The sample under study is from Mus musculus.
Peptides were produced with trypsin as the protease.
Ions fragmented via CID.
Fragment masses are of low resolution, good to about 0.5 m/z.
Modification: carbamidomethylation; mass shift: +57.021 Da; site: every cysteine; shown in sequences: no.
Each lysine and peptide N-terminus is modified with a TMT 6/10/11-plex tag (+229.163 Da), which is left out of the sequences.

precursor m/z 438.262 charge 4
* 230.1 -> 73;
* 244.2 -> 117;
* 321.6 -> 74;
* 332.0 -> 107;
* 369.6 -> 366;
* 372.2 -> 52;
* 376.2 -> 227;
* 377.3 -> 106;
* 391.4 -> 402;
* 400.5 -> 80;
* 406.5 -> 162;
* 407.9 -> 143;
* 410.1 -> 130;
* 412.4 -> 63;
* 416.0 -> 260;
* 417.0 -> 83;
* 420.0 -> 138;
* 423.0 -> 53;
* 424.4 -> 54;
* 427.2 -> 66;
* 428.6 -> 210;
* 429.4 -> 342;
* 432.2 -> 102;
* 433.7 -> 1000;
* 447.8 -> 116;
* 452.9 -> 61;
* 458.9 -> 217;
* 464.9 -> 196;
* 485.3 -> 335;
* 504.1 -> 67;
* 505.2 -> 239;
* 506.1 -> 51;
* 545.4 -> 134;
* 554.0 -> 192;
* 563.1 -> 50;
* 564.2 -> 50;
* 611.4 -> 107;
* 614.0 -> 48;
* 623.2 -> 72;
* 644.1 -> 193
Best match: SVIDHLLTHEK [near certain, 99%]
Mods: only the fixed ones
Elemental formula: C73[13C]8H134N18[15N]2O22
Theoretical neutral mass: 1749.0191 Da
Explained intensity: 67%
Cleavages seen: 9 of 10
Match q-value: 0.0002
From protein: Protein DOP1B (Dop1b, Q3UHQ6)
Position in protein: 1991-2001
Taxon: Mus musculus
Neutral mass: 1749.019 Da
Order not shown by the fragments: S1-V2
Fragment assignments: 376.2 y1 | 505.2 y2 | 321.6 y3++ | 372.2 y4++ | 428.6 y5++ | 485.3 y6++ | 554.0 y7++ | 369.6 y7+++ | 611.4 y8++ | 407.9 y8+++ | 416.0 b2 | 644.1 b4 | 391.4 b5++ | 447.8 b6++ | 504.1 b7++ | 623.2 b9++ | 458.9 b10+++ | 433.7 parent-H2O++++ | 417.0 b2 isotope | 506.1 y2 isotope